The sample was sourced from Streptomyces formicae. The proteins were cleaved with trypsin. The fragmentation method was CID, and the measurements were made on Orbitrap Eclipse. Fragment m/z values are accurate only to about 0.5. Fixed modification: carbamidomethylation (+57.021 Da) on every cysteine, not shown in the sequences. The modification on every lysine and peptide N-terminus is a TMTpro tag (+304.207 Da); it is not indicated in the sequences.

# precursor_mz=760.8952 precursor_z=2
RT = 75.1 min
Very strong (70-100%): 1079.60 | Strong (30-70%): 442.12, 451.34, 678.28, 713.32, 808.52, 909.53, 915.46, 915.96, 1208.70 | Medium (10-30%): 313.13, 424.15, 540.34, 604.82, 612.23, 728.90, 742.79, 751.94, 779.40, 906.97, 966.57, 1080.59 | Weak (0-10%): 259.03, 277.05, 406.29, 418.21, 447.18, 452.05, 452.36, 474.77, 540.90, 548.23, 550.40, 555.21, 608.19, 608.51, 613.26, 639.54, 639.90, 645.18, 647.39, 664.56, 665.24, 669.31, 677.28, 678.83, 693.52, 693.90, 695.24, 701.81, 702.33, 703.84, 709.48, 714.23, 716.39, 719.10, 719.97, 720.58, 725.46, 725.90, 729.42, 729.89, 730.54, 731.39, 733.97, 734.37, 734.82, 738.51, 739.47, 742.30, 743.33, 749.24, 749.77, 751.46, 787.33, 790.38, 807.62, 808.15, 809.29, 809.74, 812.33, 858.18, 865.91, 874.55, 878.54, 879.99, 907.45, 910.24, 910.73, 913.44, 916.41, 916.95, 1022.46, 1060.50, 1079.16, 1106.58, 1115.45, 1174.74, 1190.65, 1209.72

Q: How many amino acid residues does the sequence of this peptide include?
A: Number of residues: 11.

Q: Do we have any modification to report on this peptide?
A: Yes, oxidation on M10.

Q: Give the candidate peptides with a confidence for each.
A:
1. TTTTVTGIEM[+15.9949]F (prob. 0.99)

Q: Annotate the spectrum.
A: y2 at 313.13, b1 at 406.29, y3-H2O at 424.15, y3 at 442.12, y4 at 555.21, b3 at 608.51, y5 at 612.23, y5 iso1 at 613.26, b4 at 709.48, y6 at 713.32, y6 iso1 at 714.23, prec-H2O^2 at 751.94, b5-H2O at 790.38, b5 at 808.52, y7 at 812.33, b6 at 909.53, y8 at 913.44, b7 at 966.57, b8 at 1079.60, b8 iso1 at 1080.59, y10 at 1115.45, b9-H2O at 1190.65, b9 at 1208.70, b9 iso1 at 1209.72

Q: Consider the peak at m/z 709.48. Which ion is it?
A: The m/z 709.48 peak is b4, meaning the first 4 residues (TTTT), charge 1+.

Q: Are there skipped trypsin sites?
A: None present.

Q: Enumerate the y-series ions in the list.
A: y2, y3, y4, y5, y6, y7, y8 and y10.

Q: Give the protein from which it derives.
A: Elongation factor Tu (tuf, A0A291QDM5), residues 255 to 265.